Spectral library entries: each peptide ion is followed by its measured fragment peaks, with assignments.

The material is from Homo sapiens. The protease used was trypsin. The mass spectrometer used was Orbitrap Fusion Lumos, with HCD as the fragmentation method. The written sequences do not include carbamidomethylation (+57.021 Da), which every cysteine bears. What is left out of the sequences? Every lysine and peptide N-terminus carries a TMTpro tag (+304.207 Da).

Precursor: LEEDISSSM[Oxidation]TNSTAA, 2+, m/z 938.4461
145.097 21
161.092 30 y2+
171.076 30
173.092 23
178.376 22
178.384 20
178.391 29
178.398 61
178.405 756
178.411 999
178.418 57
178.424 22
178.432 19
178.439 20
189.086 22
199.071 20
199.790 22
201.087 20
202.082 30
212.102 19
216.098 45
226.119 31
230.170 20
231.079 27
235.075 17
242.113 22
244.092 16
249.090 34
264.134 17
268.092 16
285.119 34
286.103 28
305.214 32 cleaved tag
313.150 17
318.112 29
340.186 21
345.121 21
356.157 16
368.156 15
384.787 17
386.167 22
391.127 22
399.152 26
418.298 74 b1+
419.258 38
451.320 34
452.751 39
487.261 34
491.749 17
492.175 16
496.267 61
518.326 30
547.341 48 b2+
548.292 17
556.283 23
565.289 37
565.362 50
574.292 18
638.808 16
646.384 49
676.384 60 b3+
694.405 34
706.937 33
707.339 23
791.410 376 b4+
807.874 22
809.424 52
816.428 18
827.990 19
833.853 17
876.499 37 a5+
889.471 25
904.494 369 b5+
925.138 17
963.529 28 a6+
967.506 17
973.514 70 b6-H2O+
991.526 246 b6+
1003.508 17
1050.565 20 a7+
1060.548 81 b7-H2O+
1071.145 15
1078.557 160 b7+
1129.575 21
1147.579 110 b8-H2O+
1165.590 64 b8+
1209.507 24
1230.617 24
1276.639 26
1277.641 26
1294.617 38 b9-H2O+
1296.543 34
1312.628 57 b9+
1395.656 19 b10-H2O+
1413.672 19 b10+
1459.607 22
1463.721 22 b11-CH4SO+
1820.664 32
1820.838 26
1886.161 44
Est. probability: 0.99

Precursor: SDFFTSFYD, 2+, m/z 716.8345
111.237 22
117.199 22
120.078 40
120.081 565 F immonium
124.484 31
124.703 21
136.076 302 Y immonium
136.526 22
138.212 21
140.409 24
140.681 29
142.745 20
144.362 22
149.249 23
149.456 25
149.542 24
150.757 23
153.117 22
159.092 28
159.255 23
159.686 22
160.218 22
166.030 29
171.450 24
178.405 999
178.412 615
184.336 29
189.531 24
199.790 28
204.833 28
207.113 44
212.227 27
213.186 28
215.876 28
225.230 26
230.671 30
231.112 47
283.143 37
297.108 146 y2+
308.768 29
335.645 29
337.161 28
438.198 29
442.727 70
459.553 32
486.241 29
507.273 118 b2+
578.911 32
626.346 35 a3+
654.342 409 b3+
683.208 32
707.388 48
773.415 44 a4+
780.438 31
801.410 125 b4+
884.446 54 b5-H2O+
929.718 60
953.476 41
971.478 274 b6-H2O+
989.488 74 b6+
1052.935 36
1118.545 51 b7-H2O+
1192.751 38
1272.678 34
Est. probability: 0.99

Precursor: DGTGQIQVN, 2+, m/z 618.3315
178.404 64
178.411 137
182.129 13
183.113 33
186.087 63 int GQ
197.128 22
200.139 40 int QV-CO
203.103 51
210.124 13
215.102 38 y2-NH3+
228.134 31 int QV
230.170 16
232.129 111 y2+
242.150 90 int QI
254.150 43
266.656 12
280.654 34
289.096 15
305.214 14 cleaved tag
309.164 103
317.678 75
318.170 21
323.225 16
325.151 12
326.684 32
342.177 47 y3-H2O+
343.161 15 y3-NH3+
351.181 21
360.187 11 y3+
373.194 77
382.199 34
407.225 25
416.230 19
420.242 64 b1+
434.257 11
438.741 27
451.320 15
477.263 30 b2+
505.294 27
550.315 13 a3+
560.301 25 b3-H2O+
562.315 26
578.311 211 b3+
632.350 10
633.353 77
635.332 136 b4+
652.358 54
661.461 12
719.364 14
735.396 107 a5+
745.381 24 b5-H2O+
746.436 36
762.389 13
763.390 999 b5+
848.480 58 a6+
858.464 11 b6-H2O+
876.474 281 b6+
893.501 25
976.537 27 a7+
1004.532 152 b7+
1073.704 18
1075.694 14
Est. probability: 0.99

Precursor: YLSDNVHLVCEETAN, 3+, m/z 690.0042
110.071 304 H immonium
136.076 39 Y immonium
145.097 36
167.081 27
178.406 999
178.412 484
178.416 52
185.092 40
187.071 104 y2-NH3+
195.076 32
199.180 29
201.123 34
204.097 104 y2+
213.086 68
223.155 56
226.118 72
230.170 60
231.097 27
241.081 40
251.150 41
261.144 73
290.080 47
305.145 28 y3+
305.214 80 cleaved tag
313.150 31
338.683 52
342.129 36
348.257 50
350.219 27 int VHL
373.193 45 int LVC
388.288 49
401.704 98
419.123 31 int CEE
420.241 39
434.257 35
449.235 27
451.320 119
468.278 83 b1+
485.749 57
494.755 77
503.760 59
538.351 30
548.370 34
553.301 73
558.785 28 b7-NH3++
567.299 622 b7++
581.362 64 b2+
583.305 25
605.322 38
609.843 36
610.345 45
623.841 388 b8++
659.379 36
659.881 52
668.392 27 b3+
673.375 233 b9++
676.358 102
685.420 44
696.389 27
707.886 84
708.388 102
734.437 47
739.393 52
739.893 69
753.391 58 b10++
753.892 128
763.391 92
783.420 91 b4+
802.402 30
817.911 72 b11++
818.413 143
820.411 228
868.937 30
882.433 54 b12++
882.934 118
897.464 199 b5+
919.479 58
923.953 56 b13-H2O++
924.453 145
929.391 31
946.514 30
954.468 26
968.537 66 a6+
978.449 28
978.952 42
988.502 228
996.532 454 b6+
1006.512 97
1101.586 35
1105.592 31 a7+
1133.588 50 b7+
1218.676 37
1219.667 56
1220.664 57
1222.677 26
1224.678 55
1225.685 56
1247.675 26
1821.478 40
1821.681 27
Est. probability: 0.99